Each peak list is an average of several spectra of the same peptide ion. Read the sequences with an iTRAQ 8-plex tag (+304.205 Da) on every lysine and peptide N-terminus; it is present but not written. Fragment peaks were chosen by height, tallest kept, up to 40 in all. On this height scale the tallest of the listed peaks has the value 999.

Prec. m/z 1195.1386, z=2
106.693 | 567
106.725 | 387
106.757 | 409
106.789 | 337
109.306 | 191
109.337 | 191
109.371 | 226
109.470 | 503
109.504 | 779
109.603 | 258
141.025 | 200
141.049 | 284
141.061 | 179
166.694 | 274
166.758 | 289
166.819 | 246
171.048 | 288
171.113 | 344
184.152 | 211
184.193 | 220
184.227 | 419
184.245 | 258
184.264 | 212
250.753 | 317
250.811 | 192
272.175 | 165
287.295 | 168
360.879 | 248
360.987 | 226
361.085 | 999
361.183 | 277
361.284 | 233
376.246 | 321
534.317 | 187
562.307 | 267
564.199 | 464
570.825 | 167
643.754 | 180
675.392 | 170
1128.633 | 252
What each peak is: 272.175 y2, 376.246 b1, 562.307 b3, 675.392 b4, 534.317 a3
Possible identities:
  AGELSAAEIDNLMTIVANPR [90%]
Mods: only the fixed ones | Chemical formula: C95[13C]7H173N28[15N]O34S | Source protein: Small ribosomal subunit protein uS13z/uS13y/uS13x (RPS18A, P34788) | Residues: 56-75 | Taxon: Arabidopsis thaliana

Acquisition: Sample species: Arabidopsis thaliana. Method used for fragmentation: HCD.